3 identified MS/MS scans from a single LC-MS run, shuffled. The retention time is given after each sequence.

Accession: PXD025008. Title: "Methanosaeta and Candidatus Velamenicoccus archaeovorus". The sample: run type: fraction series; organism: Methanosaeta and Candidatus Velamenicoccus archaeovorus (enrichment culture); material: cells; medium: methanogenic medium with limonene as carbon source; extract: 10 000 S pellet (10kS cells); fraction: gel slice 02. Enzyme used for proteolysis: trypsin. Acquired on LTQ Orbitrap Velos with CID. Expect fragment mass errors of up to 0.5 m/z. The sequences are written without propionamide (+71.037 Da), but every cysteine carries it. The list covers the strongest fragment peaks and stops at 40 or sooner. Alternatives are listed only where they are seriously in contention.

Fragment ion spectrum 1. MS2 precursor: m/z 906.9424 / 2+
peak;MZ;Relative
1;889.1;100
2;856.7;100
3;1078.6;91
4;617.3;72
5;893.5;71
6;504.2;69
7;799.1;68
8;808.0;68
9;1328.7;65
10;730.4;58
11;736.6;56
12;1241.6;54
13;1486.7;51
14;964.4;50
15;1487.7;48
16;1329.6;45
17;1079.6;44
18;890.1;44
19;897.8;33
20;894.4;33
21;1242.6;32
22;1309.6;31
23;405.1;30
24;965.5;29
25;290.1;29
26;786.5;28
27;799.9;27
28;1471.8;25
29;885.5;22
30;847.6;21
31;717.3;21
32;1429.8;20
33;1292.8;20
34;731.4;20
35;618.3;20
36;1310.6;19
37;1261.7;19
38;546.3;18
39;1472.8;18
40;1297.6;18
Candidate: TPQGTSYNAYLIVDDR
Certainty: 99%
Fragment annotation:
mz,ion
290.1,y2
405.1,y3
504.2,y4
617.3,y5
618.3,y5 M+1
717.3,b7-H2O
730.4,y6
731.4,y6 M+1
808.0,y14++
847.6,y15-H2O++
856.7,y15++
893.5,y7
894.4,y7 M+1
897.8,precursor-H2O++
964.4,y8
965.5,y8 M+1
1078.6,y9
1079.6,y9 M+1
1241.6,y10
1242.6,y10 M+1
1309.6,b12
1328.7,y11
1329.6,y11 M+1
1429.8,y12
1486.7,y13
1487.7,y13 M+1
Elution time: 48.7 minutes

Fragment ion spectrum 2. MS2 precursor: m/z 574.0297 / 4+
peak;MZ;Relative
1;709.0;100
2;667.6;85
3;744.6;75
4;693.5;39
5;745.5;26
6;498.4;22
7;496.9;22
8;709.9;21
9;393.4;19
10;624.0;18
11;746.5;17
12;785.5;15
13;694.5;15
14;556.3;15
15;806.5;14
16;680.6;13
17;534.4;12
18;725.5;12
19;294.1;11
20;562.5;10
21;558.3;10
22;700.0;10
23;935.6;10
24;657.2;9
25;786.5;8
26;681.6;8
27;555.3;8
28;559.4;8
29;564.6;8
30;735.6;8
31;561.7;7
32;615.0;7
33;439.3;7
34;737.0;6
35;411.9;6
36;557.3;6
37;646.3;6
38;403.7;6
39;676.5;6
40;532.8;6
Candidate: HLLLTDIAGLEDHHGDM(+15.99)DFK
Certainty: 99%
Fragment annotation:
mz,ion
294.1,y2
403.7,b7++
439.3,b8++
496.9,y13+++
534.4,y14+++
556.3,y4
557.3,y4 M+1
615.0,y10-H2O++
624.0,y10++
646.3,b12++
667.6,b18+++
680.6,y11++
693.5,b6
694.5,b6 M+1
700.0,y12-H2O++
709.0,y12++
735.6,y13-H2O++
744.6,y13++
806.5,b7
Elution time: 56.9 minutes

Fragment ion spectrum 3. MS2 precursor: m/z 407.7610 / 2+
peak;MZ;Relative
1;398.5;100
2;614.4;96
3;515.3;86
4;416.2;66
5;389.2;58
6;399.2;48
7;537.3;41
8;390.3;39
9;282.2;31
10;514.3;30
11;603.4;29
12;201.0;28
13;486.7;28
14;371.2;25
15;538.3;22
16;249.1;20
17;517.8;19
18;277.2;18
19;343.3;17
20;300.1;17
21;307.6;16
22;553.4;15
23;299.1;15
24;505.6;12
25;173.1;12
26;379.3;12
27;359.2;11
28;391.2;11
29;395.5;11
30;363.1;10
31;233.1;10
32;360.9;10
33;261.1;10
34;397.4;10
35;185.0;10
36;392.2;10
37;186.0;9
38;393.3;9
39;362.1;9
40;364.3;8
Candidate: VTVVGLAR
Certainty: 99%
Fragment annotation:
mz,ion
173.1,a2
201.0,b2
282.2,b3-H2O
300.1,b3
359.2,y3
398.5,precursor-H2O++
416.2,y4
515.3,y5
614.4,y6
Elution time: 29.3 minutes